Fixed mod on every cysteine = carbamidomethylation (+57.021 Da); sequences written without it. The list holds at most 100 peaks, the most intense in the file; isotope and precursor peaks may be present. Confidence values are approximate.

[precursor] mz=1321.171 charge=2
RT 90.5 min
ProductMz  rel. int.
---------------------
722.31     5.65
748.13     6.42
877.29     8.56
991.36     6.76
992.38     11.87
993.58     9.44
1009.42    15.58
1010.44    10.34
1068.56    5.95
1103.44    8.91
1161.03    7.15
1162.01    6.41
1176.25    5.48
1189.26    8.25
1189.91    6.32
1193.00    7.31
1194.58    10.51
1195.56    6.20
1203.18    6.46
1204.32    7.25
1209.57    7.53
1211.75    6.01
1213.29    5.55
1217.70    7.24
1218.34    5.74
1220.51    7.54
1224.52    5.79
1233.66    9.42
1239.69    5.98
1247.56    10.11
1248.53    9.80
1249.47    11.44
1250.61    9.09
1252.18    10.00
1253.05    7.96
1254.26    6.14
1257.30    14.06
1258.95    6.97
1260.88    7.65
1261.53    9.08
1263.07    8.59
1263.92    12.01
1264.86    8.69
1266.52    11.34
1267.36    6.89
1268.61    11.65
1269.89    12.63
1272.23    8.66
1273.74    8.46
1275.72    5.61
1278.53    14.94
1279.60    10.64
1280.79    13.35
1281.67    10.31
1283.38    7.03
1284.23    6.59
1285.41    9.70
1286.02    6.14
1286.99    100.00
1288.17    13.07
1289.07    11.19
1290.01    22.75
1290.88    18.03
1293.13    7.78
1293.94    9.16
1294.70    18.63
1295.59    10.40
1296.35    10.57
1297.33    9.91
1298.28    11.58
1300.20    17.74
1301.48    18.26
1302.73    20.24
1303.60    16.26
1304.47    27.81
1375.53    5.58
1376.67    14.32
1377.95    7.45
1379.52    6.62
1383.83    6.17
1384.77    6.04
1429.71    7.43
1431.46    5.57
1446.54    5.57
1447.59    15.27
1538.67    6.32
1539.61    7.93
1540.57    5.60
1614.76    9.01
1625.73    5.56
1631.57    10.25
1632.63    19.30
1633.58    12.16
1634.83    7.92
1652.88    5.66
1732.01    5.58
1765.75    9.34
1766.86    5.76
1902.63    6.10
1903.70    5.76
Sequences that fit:
1. QNLLQAAGNVGQASGELLQQIGESDT 80%
Ions assigned:
* 1632.63 = y16
* 1009.42 = b10
* 1447.59 = y14
* 1376.67 = y13
* 1633.58 = y16 13C
* 992.38 = b10-NH3
* 1194.58 = b12
* 1010.44 = b10 13C
* 1247.56 = b13-H2O
* 1614.76 = y16-H2O
* 1103.44 = y10
* 877.29 = y8
* 1634.83 = b17-NH3
* 1429.71 = y14-H2O
* 991.36 = b10-H2O
* 1538.67 = b16
* 1195.56 = b12 13C
* 722.31 = b7-NH3

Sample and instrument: Protease: trypsin. Fragmentation method: CID. Fragments were measured at unit resolution, so match them within 0.5 m/z.